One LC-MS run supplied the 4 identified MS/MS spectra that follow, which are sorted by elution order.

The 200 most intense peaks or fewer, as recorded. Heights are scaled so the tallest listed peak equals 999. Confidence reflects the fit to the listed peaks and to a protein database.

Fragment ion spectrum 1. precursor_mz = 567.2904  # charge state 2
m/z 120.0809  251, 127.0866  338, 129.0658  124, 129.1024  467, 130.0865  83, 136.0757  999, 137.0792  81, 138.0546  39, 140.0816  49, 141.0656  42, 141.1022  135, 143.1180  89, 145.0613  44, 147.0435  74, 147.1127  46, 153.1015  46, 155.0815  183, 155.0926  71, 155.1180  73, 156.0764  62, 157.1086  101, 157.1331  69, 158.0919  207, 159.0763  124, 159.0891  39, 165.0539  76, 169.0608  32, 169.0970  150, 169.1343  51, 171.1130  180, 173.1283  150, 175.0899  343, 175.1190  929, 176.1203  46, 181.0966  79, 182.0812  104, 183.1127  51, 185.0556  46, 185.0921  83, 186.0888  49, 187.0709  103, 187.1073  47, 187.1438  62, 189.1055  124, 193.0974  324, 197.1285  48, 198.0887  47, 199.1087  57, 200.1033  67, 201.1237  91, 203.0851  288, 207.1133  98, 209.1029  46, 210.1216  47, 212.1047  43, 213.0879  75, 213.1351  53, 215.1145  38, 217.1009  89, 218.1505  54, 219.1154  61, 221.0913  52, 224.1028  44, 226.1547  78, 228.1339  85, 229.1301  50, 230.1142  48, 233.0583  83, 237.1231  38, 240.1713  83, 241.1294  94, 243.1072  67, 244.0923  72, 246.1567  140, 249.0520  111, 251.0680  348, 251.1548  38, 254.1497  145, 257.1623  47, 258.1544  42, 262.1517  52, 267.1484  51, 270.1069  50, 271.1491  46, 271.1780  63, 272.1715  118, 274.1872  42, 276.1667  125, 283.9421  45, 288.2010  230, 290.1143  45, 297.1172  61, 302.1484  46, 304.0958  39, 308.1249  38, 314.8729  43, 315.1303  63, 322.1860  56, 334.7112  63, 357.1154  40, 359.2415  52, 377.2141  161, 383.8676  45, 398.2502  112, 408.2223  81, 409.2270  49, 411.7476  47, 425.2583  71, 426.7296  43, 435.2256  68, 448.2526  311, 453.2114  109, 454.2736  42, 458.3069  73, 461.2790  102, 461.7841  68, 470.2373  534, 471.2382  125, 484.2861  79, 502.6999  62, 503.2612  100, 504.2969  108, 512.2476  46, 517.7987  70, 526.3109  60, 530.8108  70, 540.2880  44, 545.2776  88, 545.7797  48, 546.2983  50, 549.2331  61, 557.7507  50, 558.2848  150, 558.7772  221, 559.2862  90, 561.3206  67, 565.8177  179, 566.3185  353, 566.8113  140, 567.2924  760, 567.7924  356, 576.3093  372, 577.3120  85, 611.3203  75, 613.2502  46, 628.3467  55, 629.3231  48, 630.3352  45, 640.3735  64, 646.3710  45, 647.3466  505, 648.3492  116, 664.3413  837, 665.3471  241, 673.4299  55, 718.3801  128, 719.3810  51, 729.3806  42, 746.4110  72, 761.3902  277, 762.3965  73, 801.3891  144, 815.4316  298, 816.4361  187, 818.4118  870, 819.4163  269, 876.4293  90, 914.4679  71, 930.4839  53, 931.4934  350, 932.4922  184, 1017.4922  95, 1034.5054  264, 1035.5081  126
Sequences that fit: {"VCLGNAQATTR": "90%"}
From protein: ATP-dependent RNA helicase RhlE (PTSG_00624, F2TX07)
Matched peaks:
- 157.1086: y1-H2O+
- 158.0919: y1-NH3+
- 175.0899: a2+
- 175.1190: y1+
- 176.1203: y1+ 13C
- 203.0851: b2+
- 243.1072: internal-GNA
- 258.1544: y2-H2O+
- 276.1667: y2+
- 377.2141: y3+
- 448.2526: y4+
- 558.2848: parent-H2O++
- 558.7772: parent-NH3++
- 567.2924: parent++
- 567.7924: parent++ 13C
- 576.3093: y5+
- 577.3120: y5+ 13C
- 647.3466: y6+
- 648.3492: y6+ 13C
- 761.3902: y7+
- 762.3965: y7+ 13C
- 801.3891: y8-NH3+
- 818.4118: y8+
- 819.4163: y8+ 13C
- 914.4679: y9-NH3+
- 931.4934: y9+
- 932.4922: y9+ 13C
- 1034.5054: y10+
- 1035.5081: y10+ 13C

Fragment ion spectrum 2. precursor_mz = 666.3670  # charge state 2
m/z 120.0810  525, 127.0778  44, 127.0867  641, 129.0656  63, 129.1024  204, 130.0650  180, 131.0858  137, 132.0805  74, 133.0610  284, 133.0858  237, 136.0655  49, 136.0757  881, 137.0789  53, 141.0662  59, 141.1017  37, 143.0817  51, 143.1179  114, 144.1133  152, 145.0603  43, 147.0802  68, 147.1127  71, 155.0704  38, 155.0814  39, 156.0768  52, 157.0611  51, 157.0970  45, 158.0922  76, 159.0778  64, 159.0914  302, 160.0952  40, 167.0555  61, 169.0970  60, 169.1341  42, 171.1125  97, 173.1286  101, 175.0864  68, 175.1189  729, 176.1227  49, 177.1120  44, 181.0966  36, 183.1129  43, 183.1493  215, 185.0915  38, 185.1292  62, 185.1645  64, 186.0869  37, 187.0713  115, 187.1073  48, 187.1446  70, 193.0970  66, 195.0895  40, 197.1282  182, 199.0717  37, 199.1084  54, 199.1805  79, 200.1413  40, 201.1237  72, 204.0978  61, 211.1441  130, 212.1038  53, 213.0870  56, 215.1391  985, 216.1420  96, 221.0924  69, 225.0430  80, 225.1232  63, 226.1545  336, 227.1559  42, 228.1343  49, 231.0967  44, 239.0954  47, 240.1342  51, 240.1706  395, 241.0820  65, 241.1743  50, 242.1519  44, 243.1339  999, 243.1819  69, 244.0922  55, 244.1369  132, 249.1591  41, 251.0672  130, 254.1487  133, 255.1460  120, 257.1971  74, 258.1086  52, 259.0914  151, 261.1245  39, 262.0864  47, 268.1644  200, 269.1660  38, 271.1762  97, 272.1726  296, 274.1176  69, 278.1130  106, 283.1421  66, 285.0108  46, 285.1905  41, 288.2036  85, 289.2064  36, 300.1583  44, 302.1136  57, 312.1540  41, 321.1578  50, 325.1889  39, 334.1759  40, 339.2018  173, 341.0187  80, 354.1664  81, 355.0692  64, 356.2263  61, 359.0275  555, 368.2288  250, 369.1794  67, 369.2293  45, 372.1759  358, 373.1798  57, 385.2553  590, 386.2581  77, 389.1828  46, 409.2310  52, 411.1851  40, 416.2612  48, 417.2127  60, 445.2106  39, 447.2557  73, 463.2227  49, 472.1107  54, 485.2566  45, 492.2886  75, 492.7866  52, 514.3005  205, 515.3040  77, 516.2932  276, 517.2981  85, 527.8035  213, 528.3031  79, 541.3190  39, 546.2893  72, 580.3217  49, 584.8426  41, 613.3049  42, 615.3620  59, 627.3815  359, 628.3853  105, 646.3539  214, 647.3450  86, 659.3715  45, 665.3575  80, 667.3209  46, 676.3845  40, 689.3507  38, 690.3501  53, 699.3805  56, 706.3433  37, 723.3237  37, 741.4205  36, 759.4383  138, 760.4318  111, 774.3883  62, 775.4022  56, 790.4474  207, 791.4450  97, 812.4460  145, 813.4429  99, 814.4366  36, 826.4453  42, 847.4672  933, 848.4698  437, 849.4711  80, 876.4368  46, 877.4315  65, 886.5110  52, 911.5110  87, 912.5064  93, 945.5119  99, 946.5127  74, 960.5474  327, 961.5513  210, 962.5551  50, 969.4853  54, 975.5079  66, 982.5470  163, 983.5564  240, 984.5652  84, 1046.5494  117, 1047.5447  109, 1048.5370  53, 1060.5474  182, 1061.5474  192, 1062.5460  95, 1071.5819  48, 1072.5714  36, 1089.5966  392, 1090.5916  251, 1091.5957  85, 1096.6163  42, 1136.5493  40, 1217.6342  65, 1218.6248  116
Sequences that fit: {"LEELGYIEPLR": "99%"}
From protein: Imidazole glycerol phosphate synthase hisHF (PTSG_04501, F2U8R3) | Order not fixed by the main ion series: none
Matched peaks:
- 136.0757: Y immonium
- 137.0789: Y immonium 13C
- 143.1179: internal-LG-CO
- 158.0922: y1-NH3+
- 171.1125: internal-LG
- 175.1189: y1+
- 176.1227: y1+ 13C
- 183.1493: internal-PL-CO
- 193.0970: internal-GY-CO
- 211.1441: internal-PL
- 215.1391: a2+
- 216.1420: a2+ 13C
- 221.0924: internal-GY
- 225.1232: b2-H2O+
- 231.0967: internal-EE-CO
- 241.0820: internal-EE-H2O
- 243.1339: b2+
- 244.1369: b2+ 13C
- 259.0914: internal-EE
- 271.1762: y2-NH3+
- 288.2036: y2+
- 289.2064: y2+ 13C
- 334.1759: internal-LGY
- 354.1664: b3-H2O+
- 368.2288: y3-NH3+
- 369.2293: y3-NH3+ 13C
- 372.1759: b3+
- 373.1798: b3+ 13C
- 385.2553: y3+
- 386.2581: y3+ 13C
- 485.2566: b4+
- 514.3005: y4+
- 515.3040: y4+ 13C
- 627.3815: y5+
- 628.3853: y5+ 13C
- 790.4474: y6+
- 791.4450: y6+ 13C
- 847.4672: y7+
- 848.4698: y7+ 13C
- 849.4711: y7+ 13C2
- 960.5474: y8+
- 961.5513: y8+ 13C
- 962.5551: y8+ 13C2
- 1071.5819: y9-H2O+
- 1072.5714: y9-NH3+
- 1089.5966: y9+
- 1090.5916: y9+ 13C
- 1091.5957: y9+ 13C2
- 1218.6248: y10+

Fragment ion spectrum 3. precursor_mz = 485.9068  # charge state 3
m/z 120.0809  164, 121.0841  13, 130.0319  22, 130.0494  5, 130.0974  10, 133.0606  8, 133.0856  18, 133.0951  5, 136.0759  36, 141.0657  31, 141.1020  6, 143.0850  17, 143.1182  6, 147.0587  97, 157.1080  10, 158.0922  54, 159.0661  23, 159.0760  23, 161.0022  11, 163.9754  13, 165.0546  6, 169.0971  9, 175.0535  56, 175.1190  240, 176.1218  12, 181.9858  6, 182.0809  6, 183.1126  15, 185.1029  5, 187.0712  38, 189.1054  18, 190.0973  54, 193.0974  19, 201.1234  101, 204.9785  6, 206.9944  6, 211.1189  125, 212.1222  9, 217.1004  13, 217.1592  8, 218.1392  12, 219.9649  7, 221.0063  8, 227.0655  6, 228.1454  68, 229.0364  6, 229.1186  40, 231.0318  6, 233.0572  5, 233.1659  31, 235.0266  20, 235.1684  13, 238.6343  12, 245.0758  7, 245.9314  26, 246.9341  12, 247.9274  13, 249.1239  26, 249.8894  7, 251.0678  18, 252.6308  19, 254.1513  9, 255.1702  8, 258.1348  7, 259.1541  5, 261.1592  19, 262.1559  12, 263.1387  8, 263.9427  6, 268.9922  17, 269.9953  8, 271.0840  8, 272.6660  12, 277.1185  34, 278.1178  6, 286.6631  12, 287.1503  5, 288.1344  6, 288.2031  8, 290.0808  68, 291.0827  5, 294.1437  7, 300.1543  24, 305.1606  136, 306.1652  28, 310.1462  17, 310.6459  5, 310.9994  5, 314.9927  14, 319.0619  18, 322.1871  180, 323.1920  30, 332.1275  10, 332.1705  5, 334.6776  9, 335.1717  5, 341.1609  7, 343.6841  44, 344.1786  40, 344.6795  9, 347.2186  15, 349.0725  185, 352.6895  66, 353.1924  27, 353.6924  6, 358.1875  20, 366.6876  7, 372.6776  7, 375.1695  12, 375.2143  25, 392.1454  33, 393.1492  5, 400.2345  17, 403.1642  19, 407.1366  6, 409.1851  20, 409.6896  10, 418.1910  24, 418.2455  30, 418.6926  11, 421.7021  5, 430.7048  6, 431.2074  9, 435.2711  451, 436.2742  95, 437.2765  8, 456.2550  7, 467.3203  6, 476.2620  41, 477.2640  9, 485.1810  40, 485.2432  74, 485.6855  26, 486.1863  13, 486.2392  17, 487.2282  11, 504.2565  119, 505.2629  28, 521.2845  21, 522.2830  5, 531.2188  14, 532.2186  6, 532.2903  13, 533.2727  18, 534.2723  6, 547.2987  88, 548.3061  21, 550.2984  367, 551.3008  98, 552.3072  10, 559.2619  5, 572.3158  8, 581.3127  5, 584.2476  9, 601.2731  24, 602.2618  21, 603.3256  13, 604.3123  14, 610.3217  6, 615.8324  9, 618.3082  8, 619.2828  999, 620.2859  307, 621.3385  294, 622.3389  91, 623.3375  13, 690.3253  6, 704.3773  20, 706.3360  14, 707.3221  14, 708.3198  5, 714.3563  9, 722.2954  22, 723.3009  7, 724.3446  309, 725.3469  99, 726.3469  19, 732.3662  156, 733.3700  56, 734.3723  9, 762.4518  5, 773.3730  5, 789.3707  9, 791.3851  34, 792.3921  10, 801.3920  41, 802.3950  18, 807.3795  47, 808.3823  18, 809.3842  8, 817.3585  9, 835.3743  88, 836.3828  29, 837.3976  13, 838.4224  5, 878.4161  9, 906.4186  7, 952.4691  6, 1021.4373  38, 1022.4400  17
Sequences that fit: {"ARFEDLCADLFR": "90%"}
Matched peaks:
- 120.0809: F immonium
- 121.0841: F immonium 13C
- 147.0587: internal-CA-CO
- 157.1080: y1-H2O+
- 158.0922: y1-NH3+
- 159.0760: internal-AD-CO
- 175.0535: internal-CA
- 175.1190: y1+
- 176.1218: y1+ 13C
- 187.0712: internal-AD
- 189.1054: internal-LC-CO
- 201.1234: internal-DL-CO
- 211.1189: b2-NH3+
- 212.1222: b2-NH3+ 13C
- 217.1004: internal-LC
- 218.1392: y3++
- 227.0655: internal-ED-H2O
- 228.1454: b2+
- 229.1186: internal-DL
- 233.1659: internal-LF-CO
- 245.0758: internal-ED
- 249.1239: internal-FE-CO
- 252.6308: b4++
- 261.1592: internal-LF
- 277.1185: internal-FE
- 290.0808: internal-CAD
- 291.0827: internal-CAD 13C
- 300.1543: internal-ADL
- 305.1606: y2-NH3+
- 306.1652: y2-NH3+ 13C
- 310.1462: b5++
- 310.6459: b5++ 13C
- 322.1871: y2+
- 323.1920: y2+ 13C
- 332.1275: internal-DLC
- 347.2186: a3+
- 358.1875: b3-NH3+
- 366.6876: b6++
- 375.2143: b3+
- 392.1454: internal-FED
- 393.1492: internal-FED 13C
- 403.1642: internal-DLCA
- 409.1851: b7-H2O++
- 409.6896: b7-H2O++ 13C
- 418.1910: b7++
- 418.2455: y3-NH3+
- 418.6926: b7++ 13C
- 435.2711: y3+
- 436.2742: y3+ 13C
- 437.2765: y3+ 13C2
- 476.2620: a4+
- 477.2640: a4+ 13C
- 504.2565: b4+
- 505.2629: b4+ 13C
- 532.2903: y4-H2O+
- 533.2727: y4-NH3+
- 534.2723: y4-NH3+ 13C
- 550.2984: y4+
- 551.3008: y4+ 13C
- 552.3072: y4+ 13C2
- 601.2731: b5-H2O+
- 602.2618: b5-NH3+
- 603.3256: y5-H2O+
- 604.3123: y5-NH3+
- 619.2828: b5+
- 620.2859: b5+ 13C
- 621.3385: y5+
- 622.3389: y5+ 13C
- 623.3375: y5+ 13C2
- 704.3773: a6+
- 706.3360: y6-H2O+
- 707.3221: y6-NH3+
- 708.3198: y6-NH3+ 13C
- 714.3563: b6-H2O+
- 724.3446: y6+
- 725.3469: y6+ 13C
- 726.3469: y6+ 13C2
- 732.3662: b6+
- 733.3700: b6+ 13C
- 734.3723: b6+ 13C2
- 807.3795: a7+
- 808.3823: a7+ 13C
- 809.3842: a7+ 13C2
- 817.3585: b7-H2O+
- 835.3743: b7+
- 836.3828: b7+ 13C
- 878.4161: a8+
- 906.4186: b8+
- 1021.4373: b9+
- 1022.4400: b9+ 13C

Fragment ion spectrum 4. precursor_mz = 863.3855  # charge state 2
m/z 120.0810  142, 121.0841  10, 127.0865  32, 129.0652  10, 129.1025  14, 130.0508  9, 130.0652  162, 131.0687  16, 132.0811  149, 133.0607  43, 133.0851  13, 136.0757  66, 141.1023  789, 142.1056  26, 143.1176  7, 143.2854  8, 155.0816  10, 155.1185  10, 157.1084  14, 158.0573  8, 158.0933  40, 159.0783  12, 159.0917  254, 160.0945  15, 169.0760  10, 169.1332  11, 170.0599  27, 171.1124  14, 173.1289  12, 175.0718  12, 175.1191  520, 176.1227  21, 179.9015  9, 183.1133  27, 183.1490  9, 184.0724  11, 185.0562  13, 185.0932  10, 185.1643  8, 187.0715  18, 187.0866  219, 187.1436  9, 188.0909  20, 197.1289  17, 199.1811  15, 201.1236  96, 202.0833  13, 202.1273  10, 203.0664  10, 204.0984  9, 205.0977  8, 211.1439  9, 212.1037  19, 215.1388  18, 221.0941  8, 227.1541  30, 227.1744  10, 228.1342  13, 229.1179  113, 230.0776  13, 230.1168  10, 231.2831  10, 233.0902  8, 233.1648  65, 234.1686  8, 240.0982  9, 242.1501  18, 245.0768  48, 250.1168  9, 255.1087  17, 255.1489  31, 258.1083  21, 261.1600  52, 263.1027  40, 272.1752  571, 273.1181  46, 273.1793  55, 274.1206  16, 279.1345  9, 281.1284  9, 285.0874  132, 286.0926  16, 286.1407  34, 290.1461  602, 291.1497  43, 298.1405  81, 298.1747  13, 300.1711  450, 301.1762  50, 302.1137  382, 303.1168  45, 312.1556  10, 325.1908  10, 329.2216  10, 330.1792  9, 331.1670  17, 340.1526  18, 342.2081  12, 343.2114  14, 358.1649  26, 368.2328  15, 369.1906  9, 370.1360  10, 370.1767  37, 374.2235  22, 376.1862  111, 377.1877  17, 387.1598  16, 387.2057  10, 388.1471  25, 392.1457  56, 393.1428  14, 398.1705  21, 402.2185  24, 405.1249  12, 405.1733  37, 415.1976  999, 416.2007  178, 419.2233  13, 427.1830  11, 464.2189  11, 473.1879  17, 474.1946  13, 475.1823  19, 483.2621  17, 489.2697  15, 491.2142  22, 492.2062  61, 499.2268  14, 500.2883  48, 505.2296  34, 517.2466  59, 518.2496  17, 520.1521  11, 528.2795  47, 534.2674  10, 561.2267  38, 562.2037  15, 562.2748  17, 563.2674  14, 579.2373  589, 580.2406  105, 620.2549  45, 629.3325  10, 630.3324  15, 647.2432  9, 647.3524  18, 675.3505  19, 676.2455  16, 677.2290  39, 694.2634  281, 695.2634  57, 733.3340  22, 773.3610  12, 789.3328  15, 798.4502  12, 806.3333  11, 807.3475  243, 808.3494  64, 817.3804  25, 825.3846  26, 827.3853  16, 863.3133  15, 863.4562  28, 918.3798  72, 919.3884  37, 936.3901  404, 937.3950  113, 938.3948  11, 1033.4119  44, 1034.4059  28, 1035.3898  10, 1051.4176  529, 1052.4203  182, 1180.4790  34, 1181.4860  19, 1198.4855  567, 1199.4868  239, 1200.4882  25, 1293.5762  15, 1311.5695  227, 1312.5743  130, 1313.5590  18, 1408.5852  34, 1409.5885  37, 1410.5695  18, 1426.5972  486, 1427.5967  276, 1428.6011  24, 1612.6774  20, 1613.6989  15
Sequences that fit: {"LWDLFDEIDSSDDR": "99%"}
From protein: EF-hand domain-containing protein (PTSG_00964, F2TY02) | Order not fixed by the main ion series: none
Matched peaks:
- 120.0810: F immonium
- 121.0841: F immonium 13C
- 157.1084: y1-H2O+
- 158.0933: y1-NH3+
- 159.0917: W immonium
- 160.0945: W immonium 13C
- 175.0718: internal-SS
- 175.1191: y1+
- 176.1227: y1+ 13C
- 185.0562: internal-DS-H2O
- 201.1236: internal-DL-CO
- 202.1273: internal-DL-CO 13C
- 203.0664: internal-DS
- 229.1179: internal-DL
- 233.1648: internal-LF-CO
- 234.1686: internal-LF-CO 13C
- 245.0768: internal-DE
- 261.1600: internal-LF
- 263.1027: internal-FD
- 272.1752: a2+
- 273.1181: y2-NH3+
- 273.1793: a2+ 13C
- 274.1206: internal-WD-CO
- 290.1461: y2+
- 291.1497: y2+ 13C
- 300.1711: b2+
- 301.1762: b2+ 13C
- 302.1137: internal-WD
- 303.1168: internal-WD 13C
- 376.1862: internal-DLF
- 377.1877: internal-DLF 13C
- 387.1598: y3-H2O+
- 387.2057: a3+
- 388.1471: y3-NH3+
- 392.1457: internal-FDE
- 405.1249: internal-DSSD
- 405.1733: y3+
- 415.1976: b3+
- 416.2007: b3+ 13C
- 473.1879: internal-DEID
- 474.1946: y4-H2O+
- 475.1823: y4-NH3+
- 491.2142: internal-DLFD
- 492.2062: y4+
- 500.2883: a4+
- 505.2296: internal-LFDE
- 528.2795: b4+
- 561.2267: y5-H2O+
- 579.2373: y5+
- 580.2406: y5+ 13C
- 647.3524: a5+
- 675.3505: b5+
- 694.2634: y6+
- 695.2634: y6+ 13C
- 789.3328: y7-H2O+
- 807.3475: y7+
- 808.3494: y7+ 13C
- 918.3798: y8-H2O+
- 919.3884: y8-H2O+ 13C
- 936.3901: y8+
- 937.3950: y8+ 13C
- 938.3948: y8+ 13C2
- 1033.4119: y9-H2O+
- 1051.4176: y9+
- 1052.4203: y9+ 13C
- 1180.4790: y10-H2O+
- 1181.4860: y10-H2O+ 13C
- 1198.4855: y10+
- 1199.4868: y10+ 13C
- 1200.4882: y10+ 13C2
- 1311.5695: y11+
- 1312.5743: y11+ 13C
- 1408.5852: y12-H2O+
- 1409.5885: y12-H2O+ 13C
- 1426.5972: y12+
- 1427.5967: y12+ 13C
- 1428.6011: y12+ 13C2
- 1612.6774: y13+

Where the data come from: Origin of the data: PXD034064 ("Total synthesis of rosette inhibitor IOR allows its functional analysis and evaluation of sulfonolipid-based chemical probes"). The study examines the function and protein binding partners of the bacterial sulfonolipid IOR-1A, an inhibitor of rosette formation in the choanoflagellate Salpingoeca rosetta. Synthetic photoaffinity IOR probes were applied to live cells or lysates of S. rosetta and of the bacteria Algoriphagus machipongonensis and Echinicola pacifica. After UV crosslinking, probe-bound proteins were enriched and identified by chemical proteomics. The protease here was trypsin.